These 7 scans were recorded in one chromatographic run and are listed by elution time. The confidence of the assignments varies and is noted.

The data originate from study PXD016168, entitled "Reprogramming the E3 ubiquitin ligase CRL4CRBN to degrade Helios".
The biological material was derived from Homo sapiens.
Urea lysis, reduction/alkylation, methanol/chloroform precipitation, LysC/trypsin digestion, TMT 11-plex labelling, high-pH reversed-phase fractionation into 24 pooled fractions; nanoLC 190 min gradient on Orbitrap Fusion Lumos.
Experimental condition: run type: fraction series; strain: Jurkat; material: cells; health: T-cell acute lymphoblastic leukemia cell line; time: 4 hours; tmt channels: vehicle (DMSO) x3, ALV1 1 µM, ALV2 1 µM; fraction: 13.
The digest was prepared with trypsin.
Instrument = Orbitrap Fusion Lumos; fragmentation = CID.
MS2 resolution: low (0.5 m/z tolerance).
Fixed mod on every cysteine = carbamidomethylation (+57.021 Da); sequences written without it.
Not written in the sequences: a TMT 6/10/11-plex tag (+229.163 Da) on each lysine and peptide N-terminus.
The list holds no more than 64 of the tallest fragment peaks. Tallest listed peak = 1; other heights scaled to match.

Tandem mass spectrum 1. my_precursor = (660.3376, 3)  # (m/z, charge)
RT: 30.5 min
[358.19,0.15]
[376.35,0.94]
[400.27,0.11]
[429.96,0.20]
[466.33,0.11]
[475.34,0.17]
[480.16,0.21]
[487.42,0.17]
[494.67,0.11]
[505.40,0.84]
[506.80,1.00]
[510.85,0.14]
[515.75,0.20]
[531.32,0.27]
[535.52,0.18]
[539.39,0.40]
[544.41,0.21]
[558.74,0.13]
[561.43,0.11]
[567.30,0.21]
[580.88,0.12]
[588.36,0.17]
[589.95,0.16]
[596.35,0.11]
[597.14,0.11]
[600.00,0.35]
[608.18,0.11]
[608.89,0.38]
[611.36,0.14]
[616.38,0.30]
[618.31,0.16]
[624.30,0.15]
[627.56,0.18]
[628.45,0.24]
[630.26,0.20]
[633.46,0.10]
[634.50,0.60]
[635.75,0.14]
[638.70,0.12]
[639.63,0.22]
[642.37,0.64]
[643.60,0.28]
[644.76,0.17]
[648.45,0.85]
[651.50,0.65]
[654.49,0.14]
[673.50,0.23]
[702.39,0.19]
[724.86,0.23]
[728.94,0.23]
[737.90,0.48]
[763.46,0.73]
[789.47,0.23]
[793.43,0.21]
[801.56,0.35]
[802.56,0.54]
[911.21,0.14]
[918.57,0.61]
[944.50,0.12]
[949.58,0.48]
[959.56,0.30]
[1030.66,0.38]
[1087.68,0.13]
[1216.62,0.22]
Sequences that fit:
1. GISEGQGTAGEEEEK - 99%
Intensity explained: 55%; Backbone bonds with an ion: 12 of 14; Source protein: Density-regulated protein (DENR, O43583); Observed mass: 1977.991 Da; Peptide ends: one end was not made by the enzyme
Fragment ions:
y1	376.35
b2	400.27
b7^2+	429.96
y6^2+	475.34
b3	487.42
y2	505.40
b9-H2O^2+	506.80
y7^2+	510.85
b10-H2O^2+	535.52
b10^2+	544.41
y8^2+	561.43
y9^2+	589.95
b11-H2O^2+	600.00
b11^2+	608.89
b4	616.38
y3	634.50
b5 or b12^2+	673.50
b13-H2O^2+	728.94
b13^2+	737.90
y4	763.46
b14-H2O^2+	793.43
b6	801.56
b14^2+	802.56
y6	949.58
b8	959.56
b9	1030.66
b10	1087.68
b11	1216.62

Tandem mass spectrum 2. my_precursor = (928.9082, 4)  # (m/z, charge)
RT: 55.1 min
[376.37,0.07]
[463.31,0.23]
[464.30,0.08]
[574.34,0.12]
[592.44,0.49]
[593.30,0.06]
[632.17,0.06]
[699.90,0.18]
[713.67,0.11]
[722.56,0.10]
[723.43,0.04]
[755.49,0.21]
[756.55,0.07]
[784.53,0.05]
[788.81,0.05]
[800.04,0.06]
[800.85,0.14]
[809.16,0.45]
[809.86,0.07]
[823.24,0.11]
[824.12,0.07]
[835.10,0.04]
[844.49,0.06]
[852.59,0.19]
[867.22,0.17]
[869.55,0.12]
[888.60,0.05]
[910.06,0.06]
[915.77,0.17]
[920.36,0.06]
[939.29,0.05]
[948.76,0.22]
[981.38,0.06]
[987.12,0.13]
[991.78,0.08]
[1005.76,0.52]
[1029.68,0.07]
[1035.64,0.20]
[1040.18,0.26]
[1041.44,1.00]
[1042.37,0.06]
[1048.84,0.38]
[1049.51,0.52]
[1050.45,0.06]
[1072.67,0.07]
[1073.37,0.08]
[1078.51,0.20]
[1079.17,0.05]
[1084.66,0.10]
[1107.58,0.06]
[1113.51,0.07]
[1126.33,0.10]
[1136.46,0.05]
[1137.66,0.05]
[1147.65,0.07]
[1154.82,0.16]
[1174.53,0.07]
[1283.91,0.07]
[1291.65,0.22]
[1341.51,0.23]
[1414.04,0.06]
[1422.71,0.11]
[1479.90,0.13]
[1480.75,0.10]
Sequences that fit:
1. GYNHGQGSYSYSN(deam)SYNSPGGGGGSDYNYESK - 45%
2. GYN(deam)HGQGSYSYSNSYNSPGGGGGSDYNYESK - 30%
3. GYNHGQ(deam)GSYSYSNSYNSPGGGGGSDYNYESK - 10%
4. GYNHGQGSYSYSNSYN(deam)SPGGGGGSDYNYESK - 5%
Too few site-determining ions to place the modification firmly.
Source protein: Interleukin enhancer-binding factor 3 (ILF3, Q12906); Observed mass: 3711.604 Da
Fragment ions under the best match:
y1	376.37
y2	463.31
y2 isotope	464.30
y7^2+ or y3-H2O	574.34
y3	592.44
y3 isotope	593.30
b11^2+	722.56
y4	755.49
y4 isotope	756.55
y14^2+	809.16
y15^2+	852.59
b14^2+	867.22
y5	869.55
b15^2+	948.76
b16^2+	1005.76
b17-H2O^2+	1040.18
b17^2+	1048.84
b19^2+	1126.33
y7	1147.65
b20^2+	1154.82
y9	1291.65
b26^2+	1422.71
b27^2+	1479.90

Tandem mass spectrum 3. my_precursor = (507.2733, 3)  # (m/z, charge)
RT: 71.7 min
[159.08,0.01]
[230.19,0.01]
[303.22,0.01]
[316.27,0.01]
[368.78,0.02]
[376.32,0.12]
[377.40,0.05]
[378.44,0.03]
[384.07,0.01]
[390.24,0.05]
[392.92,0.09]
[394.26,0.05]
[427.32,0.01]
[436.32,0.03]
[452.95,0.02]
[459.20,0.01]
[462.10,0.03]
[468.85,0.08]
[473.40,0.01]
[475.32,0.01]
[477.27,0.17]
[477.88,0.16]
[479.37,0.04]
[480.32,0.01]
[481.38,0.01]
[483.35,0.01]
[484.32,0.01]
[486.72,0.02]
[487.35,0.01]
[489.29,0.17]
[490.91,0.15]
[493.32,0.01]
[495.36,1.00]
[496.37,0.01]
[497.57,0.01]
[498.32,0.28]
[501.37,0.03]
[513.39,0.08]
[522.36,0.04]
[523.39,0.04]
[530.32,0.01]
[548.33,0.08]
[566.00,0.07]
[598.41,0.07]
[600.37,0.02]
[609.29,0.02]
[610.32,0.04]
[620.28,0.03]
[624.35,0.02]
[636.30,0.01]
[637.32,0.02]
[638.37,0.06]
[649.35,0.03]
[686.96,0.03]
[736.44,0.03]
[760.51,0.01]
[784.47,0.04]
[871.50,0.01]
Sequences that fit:
1. PTGLWSTASSQR - 90%
Intensity explained: 29%; Backbone bonds with an ion: 7 of 11; Source protein: LIM domain-containing protein 1 (LIMD1, Q9UGP4); Observed mass: 1518.798 Da
Fragment ions:
y7^2+	368.78
y3	390.24
b5^2+	392.92
b6^2+	436.32
y4	477.27
b7-H2O^2+	477.88
b8-H2O^2+	513.39
b8^2+	522.36
y5	548.33
b9^2+	566.00
b4	598.41
b10-H2O^2+	600.37
b10^2+	609.29
y6	649.35
y7	736.44
b5	784.47

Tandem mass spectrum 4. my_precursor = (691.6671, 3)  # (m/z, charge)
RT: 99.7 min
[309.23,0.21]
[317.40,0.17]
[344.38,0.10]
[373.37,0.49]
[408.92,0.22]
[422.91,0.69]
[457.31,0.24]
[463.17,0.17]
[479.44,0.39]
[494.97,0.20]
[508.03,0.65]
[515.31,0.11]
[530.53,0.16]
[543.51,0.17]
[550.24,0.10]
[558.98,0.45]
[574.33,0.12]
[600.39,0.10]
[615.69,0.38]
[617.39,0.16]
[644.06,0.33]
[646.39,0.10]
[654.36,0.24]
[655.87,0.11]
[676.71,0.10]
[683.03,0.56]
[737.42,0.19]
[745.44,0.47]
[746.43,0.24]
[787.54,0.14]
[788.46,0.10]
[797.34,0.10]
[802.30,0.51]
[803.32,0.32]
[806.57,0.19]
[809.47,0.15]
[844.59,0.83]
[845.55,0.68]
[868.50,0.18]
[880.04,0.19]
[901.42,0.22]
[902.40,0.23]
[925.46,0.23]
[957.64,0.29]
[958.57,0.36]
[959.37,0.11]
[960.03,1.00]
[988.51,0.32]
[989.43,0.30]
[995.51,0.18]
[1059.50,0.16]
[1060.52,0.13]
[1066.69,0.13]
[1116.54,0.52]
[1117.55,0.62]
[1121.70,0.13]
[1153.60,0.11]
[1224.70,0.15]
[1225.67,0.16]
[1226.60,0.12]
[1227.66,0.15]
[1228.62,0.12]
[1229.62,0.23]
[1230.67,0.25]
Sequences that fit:
1. LNCQVIGASVDSHFCH - 99%
Intensity explained: 42%; Backbone bonds with an ion: 12 of 15; Source protein: Peroxiredoxin-1 (PRDX1, Q06830); Observed mass: 2071.979 Da; Peptide ends: one end was not made by the enzyme
Fragment ions:
y5^2+	344.38
b2	457.31
y3	463.17
y8^2+	494.97
b7^2+	508.03
y9^2+	530.53
b8^2+	543.51
y10^2+	558.98
y4 or b3-NH3	600.39
y11^2+	615.69
b3	617.39
b12^2+	737.42
b4	745.44
b4 isotope	746.43
y6	802.30
y6 isotope	803.32
b5	844.59
y7	901.42
b6	957.64
y8	988.51
y9	1059.50
y9 isotope	1060.52
y10	1116.54
y11	1229.62

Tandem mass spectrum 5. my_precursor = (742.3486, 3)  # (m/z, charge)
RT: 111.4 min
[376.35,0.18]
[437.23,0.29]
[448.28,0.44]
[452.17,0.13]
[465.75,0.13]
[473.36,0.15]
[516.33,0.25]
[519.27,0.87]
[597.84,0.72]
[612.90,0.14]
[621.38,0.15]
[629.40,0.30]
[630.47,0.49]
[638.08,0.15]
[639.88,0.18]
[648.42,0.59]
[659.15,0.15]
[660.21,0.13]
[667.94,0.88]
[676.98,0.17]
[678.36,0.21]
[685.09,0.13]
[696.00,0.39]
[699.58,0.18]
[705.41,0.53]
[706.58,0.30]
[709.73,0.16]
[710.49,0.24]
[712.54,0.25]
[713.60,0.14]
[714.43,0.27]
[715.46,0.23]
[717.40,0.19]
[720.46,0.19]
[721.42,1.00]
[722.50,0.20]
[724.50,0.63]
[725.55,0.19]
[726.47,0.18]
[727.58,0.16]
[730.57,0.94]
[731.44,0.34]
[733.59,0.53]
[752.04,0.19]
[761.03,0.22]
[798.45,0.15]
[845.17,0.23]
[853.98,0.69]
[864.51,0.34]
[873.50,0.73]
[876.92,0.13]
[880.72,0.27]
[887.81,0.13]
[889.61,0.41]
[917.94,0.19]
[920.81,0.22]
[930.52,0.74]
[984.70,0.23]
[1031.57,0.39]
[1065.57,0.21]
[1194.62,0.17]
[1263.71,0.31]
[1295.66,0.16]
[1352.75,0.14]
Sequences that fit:
1. DDGISFSNQ(deam)TGPAWAGSER - 65%
2. DDGISFSN(deam)QTGPAWAGSER - 35%
Too few site-determining ions to place the modification firmly.
Source protein: Eukaryotic translation initiation factor 2 subunit 2 (EIF2S2, P20042); Observed mass: 2224.024 Da
Fragment ions under the best match:
y4	448.28
y9^2+	465.75
y10^2+	516.33
y5	519.27
b9^2+	597.84
b4	630.47
y12^2+	638.08
b10^2+	648.42
b11-H2O^2+	667.94
b11^2+	676.98
y6	705.41
y6 isotope	706.58
b5	717.40
b13-H2O^2+	752.04
b13^2+	761.03
y15^2+	798.45
b14-H2O^2+	845.17
b14^2+	853.98
b6	864.51
y8	873.50
b15-H2O^2+	880.72
b15^2+	889.61
b16^2+	917.94
y9	930.52
y10	1031.57
b8	1065.57
b9	1194.62
b10	1295.66
b11	1352.75

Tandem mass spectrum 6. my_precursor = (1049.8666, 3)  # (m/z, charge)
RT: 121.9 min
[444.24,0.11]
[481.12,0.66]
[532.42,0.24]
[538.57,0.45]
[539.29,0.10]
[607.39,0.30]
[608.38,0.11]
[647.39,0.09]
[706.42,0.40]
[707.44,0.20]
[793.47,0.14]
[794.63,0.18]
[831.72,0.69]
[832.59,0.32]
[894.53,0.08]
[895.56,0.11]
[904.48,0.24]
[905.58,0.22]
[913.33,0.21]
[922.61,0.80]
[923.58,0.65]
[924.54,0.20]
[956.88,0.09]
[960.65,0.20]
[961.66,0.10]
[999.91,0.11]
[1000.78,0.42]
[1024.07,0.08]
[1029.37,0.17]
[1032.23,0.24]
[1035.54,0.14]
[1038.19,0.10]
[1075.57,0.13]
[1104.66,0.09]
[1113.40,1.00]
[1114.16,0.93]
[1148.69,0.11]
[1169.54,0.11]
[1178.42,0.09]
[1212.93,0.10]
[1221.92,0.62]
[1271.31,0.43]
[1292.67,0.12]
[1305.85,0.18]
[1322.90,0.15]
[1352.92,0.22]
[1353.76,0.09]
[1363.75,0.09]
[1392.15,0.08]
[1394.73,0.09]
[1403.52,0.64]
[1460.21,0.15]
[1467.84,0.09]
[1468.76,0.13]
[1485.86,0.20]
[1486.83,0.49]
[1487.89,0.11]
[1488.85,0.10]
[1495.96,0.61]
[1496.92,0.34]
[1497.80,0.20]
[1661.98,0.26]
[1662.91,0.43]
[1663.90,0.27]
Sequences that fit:
1. LTYVSEPESSYPTTATDDALEDRK with an M+1 precursor - 99%
Intensity explained: 40%; Backbone bonds with an ion: 13 of 23; Source protein: Centrosomal protein of 192 kDa (CEP192, Q8TEP8); Observed mass: 3146.578 Da (M+1 peak)
Fragment ions:
b2	444.24
y6^2+	481.12
y2	532.42
y7^2+	538.57
b3	607.39
b3 isotope	608.38
y3	647.39
b4	706.42
b4 isotope	707.44
b5	793.47
y13^2+	831.72
a6	894.53
y14^2+	913.33
b6	922.61
y15^2+	956.88
y6	960.65
y6 isotope	961.66
y16^2+	999.91
y7	1075.57
y18^2+	1113.40
b8	1148.69
b11-H2O	1467.84
b11	1485.86
y13	1661.98

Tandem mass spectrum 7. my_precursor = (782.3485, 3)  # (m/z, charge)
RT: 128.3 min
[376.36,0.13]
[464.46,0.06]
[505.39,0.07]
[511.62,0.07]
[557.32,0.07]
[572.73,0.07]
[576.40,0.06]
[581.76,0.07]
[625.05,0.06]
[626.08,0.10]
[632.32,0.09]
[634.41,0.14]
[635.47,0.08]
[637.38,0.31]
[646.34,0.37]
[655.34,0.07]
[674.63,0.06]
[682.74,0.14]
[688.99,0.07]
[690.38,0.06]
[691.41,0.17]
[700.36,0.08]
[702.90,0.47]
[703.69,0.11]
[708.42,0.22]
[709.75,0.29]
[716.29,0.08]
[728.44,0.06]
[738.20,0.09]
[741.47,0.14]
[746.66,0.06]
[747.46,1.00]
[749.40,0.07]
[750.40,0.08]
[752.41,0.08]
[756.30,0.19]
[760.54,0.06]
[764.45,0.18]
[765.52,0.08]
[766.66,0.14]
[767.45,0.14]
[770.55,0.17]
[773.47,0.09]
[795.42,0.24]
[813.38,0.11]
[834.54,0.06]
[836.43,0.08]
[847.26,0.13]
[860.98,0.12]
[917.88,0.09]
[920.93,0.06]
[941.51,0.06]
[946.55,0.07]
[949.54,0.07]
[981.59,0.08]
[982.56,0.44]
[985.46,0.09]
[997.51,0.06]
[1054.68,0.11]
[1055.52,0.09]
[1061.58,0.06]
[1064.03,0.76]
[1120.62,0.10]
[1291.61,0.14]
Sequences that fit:
1. NQDETEDTELQGMNEYLS - 90%
Intensity explained: 42%; Backbone bonds with an ion: 12 of 17; Source protein: Chromodomain-helicase-DNA-binding protein 4 (CHD4, Q14839); Observed mass: 2344.024 Da; Peptide ends: one end was not made by the enzyme
Fragment ions:
b9-H2O^2+	637.38
b9^2+	646.34
b10^2+	702.90
b4	716.29
y6	756.30
b12^2+ or y7-H2O	795.42
y7	813.38
b13^2+	860.98
b14^2+	917.88
y8	941.51
b6	946.55
b15^2+	982.56
y9	1054.68
y9 isotope	1055.52
b7	1061.58
b16^2+	1064.03
b17^2+	1120.62
b9	1291.61